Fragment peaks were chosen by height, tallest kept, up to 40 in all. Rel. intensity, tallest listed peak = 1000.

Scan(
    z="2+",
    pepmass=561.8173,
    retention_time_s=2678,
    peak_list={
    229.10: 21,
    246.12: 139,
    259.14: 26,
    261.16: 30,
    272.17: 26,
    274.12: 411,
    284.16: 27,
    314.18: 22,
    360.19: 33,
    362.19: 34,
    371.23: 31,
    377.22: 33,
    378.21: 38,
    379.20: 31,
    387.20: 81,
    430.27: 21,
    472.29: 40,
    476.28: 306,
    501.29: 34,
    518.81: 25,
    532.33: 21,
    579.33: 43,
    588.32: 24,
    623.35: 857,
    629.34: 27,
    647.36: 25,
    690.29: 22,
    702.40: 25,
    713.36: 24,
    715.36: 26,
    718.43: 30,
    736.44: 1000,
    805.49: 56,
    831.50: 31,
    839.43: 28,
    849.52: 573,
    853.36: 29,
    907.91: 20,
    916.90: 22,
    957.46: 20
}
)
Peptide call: SWLLFVTTR, 0.99
PTMs: none
Elemental formula: C54H83N13O13
Calculated monoisotopic mass: 1121.6233 Da
Precursor mass error: -2.9 ppm
Matched intensity: 84%
Protein's organism: Caulobacter vibrioides
Fragment ions: a2 = 246.12, y2-NH3 = 259.14, LF internal = 261.16, b2 = 274.12, y3-NH3 = 360.19, y3 = 377.22, b3 = 387.20, y4 = 476.28, y5 = 623.35, b5-H2O = 629.34, b5 = 647.36, y6-H2O = 718.43, y6 = 736.44, y7-H2O = 831.50, y7 = 849.52

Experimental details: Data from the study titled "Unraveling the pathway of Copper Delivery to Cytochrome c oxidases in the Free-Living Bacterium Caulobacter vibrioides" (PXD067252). This sample is of Caulobacter vibrioides NA1000 origin. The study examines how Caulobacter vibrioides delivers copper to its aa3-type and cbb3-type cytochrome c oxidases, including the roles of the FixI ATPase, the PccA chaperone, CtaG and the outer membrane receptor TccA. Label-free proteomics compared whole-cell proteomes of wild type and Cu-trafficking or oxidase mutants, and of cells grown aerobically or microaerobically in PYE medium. The sample: strain: NA1000; material: whole cells. Protease used: trypsin. Instrument = timsTOF Pro.